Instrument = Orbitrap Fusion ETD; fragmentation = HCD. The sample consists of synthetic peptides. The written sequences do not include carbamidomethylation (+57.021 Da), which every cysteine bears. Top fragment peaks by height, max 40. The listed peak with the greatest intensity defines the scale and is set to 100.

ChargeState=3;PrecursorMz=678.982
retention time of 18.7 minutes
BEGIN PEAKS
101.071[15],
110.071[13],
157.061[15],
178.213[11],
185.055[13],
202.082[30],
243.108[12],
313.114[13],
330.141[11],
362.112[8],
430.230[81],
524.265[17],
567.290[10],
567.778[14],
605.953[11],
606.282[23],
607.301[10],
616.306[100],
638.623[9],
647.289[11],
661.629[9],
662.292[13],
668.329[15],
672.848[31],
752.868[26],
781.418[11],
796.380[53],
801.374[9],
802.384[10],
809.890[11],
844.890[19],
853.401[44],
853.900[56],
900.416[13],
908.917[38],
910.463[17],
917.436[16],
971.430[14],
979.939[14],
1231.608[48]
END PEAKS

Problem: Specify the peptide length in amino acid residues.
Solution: The peptide is 18 residues long.

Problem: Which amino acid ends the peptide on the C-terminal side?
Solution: K = lysine.

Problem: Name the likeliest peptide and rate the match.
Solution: SNQNSCLPSHELTHPGEK (99%)

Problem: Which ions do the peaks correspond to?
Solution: immonium Q (101.07); immonium H (110.07); b(2)-NH3 (185.06); b(2) (202.08); internal NQ (243.11); b(3)-NH3 (313.11); b(3) (330.14); internal NSC (362.11); y(4) (430.23); y(9)^2+ (524.27); y(5) (567.29); y(10)^2+ (567.78); y(11)-H2O^2+ (607.30); y(11)^2+ (616.31); y(12)^2+ (672.85); y(13)^2+ (752.87); y(7) (781.42); y(14)^2+ (796.38); y(15)-NH3^2+ (844.89); y(15)^2+ (853.40); y(15)^2+ iso1 (853.90); y(16)-NH3^2+ (908.92); y(8) (910.46); y(16)^2+ (917.44); y(11) (1231.61)

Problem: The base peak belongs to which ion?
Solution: The signal at m/z 616.306 corresponds to y(11)^2+, namely the last 11 residues (PSHELTHPGEK), charge 2+.

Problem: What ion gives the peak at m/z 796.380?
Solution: Peak m/z 796.380 -> y(14)^2+: the last 14 residues (SCLPSHELTHPGEK), charge 2+.